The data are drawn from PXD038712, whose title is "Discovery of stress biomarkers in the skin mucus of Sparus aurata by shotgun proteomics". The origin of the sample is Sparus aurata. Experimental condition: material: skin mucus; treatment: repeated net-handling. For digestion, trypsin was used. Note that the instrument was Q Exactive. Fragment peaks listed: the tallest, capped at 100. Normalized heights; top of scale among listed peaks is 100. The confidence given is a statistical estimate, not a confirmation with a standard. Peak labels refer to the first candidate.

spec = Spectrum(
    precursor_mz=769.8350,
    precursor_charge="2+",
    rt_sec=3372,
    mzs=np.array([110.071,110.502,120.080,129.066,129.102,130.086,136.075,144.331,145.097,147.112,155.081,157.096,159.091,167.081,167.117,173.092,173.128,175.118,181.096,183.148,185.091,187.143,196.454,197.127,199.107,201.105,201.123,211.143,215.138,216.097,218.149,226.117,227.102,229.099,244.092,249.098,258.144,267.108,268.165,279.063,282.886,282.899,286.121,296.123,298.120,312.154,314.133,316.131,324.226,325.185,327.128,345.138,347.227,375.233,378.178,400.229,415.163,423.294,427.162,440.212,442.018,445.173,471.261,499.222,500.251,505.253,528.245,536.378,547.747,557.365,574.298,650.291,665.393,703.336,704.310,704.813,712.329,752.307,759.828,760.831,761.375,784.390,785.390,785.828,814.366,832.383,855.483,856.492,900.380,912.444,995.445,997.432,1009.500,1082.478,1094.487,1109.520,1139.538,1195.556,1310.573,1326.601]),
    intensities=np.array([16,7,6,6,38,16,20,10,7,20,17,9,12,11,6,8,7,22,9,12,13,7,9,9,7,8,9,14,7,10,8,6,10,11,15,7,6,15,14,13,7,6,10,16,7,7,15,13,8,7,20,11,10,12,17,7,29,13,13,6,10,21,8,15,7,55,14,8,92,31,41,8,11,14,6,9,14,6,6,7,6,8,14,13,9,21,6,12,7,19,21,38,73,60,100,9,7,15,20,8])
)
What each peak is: 136.075 (Imm-Y), 175.118 (y1), 201.105 (a2), 229.099 (b2), 296.123 (internal-PSE-18), 298.120 (b3-18), 314.133 (internal-PSE), 316.131 (b3), 375.233 (y3), 427.162 (b4-18), 445.173 (b4), 499.222 (y8(2+)), 547.747 (y9(2+)), 650.291 (y5), 704.310 (y12(2+)), 704.813 (y12(2+) 13C), 760.831 (parent-18(2+)), 900.380 (y7), 997.432 (y8), 1094.487 (y9)
Candidates, best first: {"MPSEPPSYC(+57.02)DVTR": "very strong"}
Chemical formula: C64H99N17O23S2 | Precursor mass error: +0.9 ppm | Bond coverage: 9 of 12 | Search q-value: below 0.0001 | From protein: Thioredoxin-interacting protein (TXNIP, A0A671WEV4) | Species: Sparus aurata | Order taken from the database: S7-Y8, C9-D10, V11-T12
Looks chimeric with: GDATLSYEEPVC(+57.02)AK (2+), giving 147.112 (y1), 218.149 (y2), 244.092 (b3), 345.138 (b4), 378.178 (y3), 574.298 (y5), 703.336 (y6), 832.383 (y7), 995.445 (y8), 1082.478 (y9), 1195.556 (y10)